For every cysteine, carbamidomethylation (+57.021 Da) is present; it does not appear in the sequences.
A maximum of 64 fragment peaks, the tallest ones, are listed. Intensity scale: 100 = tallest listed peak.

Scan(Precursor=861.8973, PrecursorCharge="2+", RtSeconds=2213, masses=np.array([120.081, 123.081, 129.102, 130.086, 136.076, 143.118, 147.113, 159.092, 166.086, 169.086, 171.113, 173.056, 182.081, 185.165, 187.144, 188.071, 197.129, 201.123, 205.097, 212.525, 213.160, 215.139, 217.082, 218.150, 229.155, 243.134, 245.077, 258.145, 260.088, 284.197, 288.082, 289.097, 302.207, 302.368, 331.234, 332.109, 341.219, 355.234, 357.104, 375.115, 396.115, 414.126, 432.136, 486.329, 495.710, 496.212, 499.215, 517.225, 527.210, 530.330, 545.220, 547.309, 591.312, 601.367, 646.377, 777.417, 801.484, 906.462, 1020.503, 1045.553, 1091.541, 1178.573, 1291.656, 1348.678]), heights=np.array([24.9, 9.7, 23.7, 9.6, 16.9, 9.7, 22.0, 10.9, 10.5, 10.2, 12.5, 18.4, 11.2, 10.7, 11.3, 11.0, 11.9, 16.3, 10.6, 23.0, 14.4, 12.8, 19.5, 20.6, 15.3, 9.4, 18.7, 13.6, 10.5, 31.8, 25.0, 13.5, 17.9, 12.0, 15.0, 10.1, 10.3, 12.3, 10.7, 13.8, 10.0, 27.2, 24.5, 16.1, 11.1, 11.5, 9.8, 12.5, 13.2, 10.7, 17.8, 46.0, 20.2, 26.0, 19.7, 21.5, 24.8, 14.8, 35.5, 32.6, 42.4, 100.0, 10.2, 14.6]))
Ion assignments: [(129.102, "y1-H2O"), (130.086, "y1-NH3"), (143.118, "internal GL-CO"), (147.113, "y1"), (171.113, "internal GL"), (173.056, "b2"), (201.123, "y2-NH3"), (215.139, "internal EL-CO"), (217.082, "internal SE"), (218.150, "y2"), (243.134, "internal EL"), (258.145, "internal SGL"), (260.088, "a3"), (288.082, "b3"), (331.234, "y3"), (357.104, "b4-H2O"), (375.115, "b4"), (414.126, "b5-H2O"), (432.136, "b5"), (517.225, "a6"), (527.210, "b6-H2O"), (545.220, "b6"), (547.309, "y5"), (646.377, "y6"), (777.417, "y7"), (906.462, "y8"), (1020.503, "y9"), (1091.541, "y10"), (1178.573, "y11"), (1291.656, "y12"), (1348.678, "y13")]
Leading candidate: DGDSGLSANEMVSELAK
ID confidence: confident, 99%
PTMs: none
Bond coverage: 14 of 16
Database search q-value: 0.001
Stretches of unproven order: D1-G2, S13-E14

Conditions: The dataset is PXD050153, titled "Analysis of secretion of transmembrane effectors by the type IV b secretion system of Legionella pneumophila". This sample is of Legionella pneumophila origin. Proteins were proteolysed with trypsin. The instrument was Q Exactive, and the fragmentation method was HCD.